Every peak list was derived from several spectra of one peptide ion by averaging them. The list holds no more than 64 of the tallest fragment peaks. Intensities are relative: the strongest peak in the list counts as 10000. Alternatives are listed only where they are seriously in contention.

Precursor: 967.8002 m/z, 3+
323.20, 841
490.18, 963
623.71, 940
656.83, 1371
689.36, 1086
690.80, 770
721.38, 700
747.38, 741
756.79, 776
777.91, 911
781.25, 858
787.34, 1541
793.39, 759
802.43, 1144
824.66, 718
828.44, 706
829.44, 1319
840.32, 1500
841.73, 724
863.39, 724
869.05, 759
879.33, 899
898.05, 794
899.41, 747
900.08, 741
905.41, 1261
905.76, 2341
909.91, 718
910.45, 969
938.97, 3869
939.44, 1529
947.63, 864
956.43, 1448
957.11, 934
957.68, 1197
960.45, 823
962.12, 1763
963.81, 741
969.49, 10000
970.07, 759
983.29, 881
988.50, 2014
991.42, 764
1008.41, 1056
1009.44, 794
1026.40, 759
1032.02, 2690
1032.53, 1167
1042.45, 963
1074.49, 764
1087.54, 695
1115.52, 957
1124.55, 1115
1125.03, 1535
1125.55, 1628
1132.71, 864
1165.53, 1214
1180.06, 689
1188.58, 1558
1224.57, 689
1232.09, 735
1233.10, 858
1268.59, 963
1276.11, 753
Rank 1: STYSSQGESVGYTNKPEGLNIDAQTVR, probable, 90%
Modifications: none
Molecular formula: C122H193N35O47
Intensity explained: 21%
Cleavages seen: 8 of 26
What each peak is: y7 at 802.43 | y12++ at 656.83 | y14++ +NK at 777.91 | y15++ +T at 828.44 | y21++ at 1124.55 | y22++ +Q at 1188.58 | y23++ +S at 1232.09 | b8 at 840.32 | y20-NH3++ at 1087.54 | y22-NH3++ at 1180.06 | b10-H2O at 1008.41 | precursor-NH3+++ at 962.12 | y21++ iso1 at 1125.03 | y21++ iso2 at 1125.55

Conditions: Sample source (organism): Zea mays. Fragmented using CID.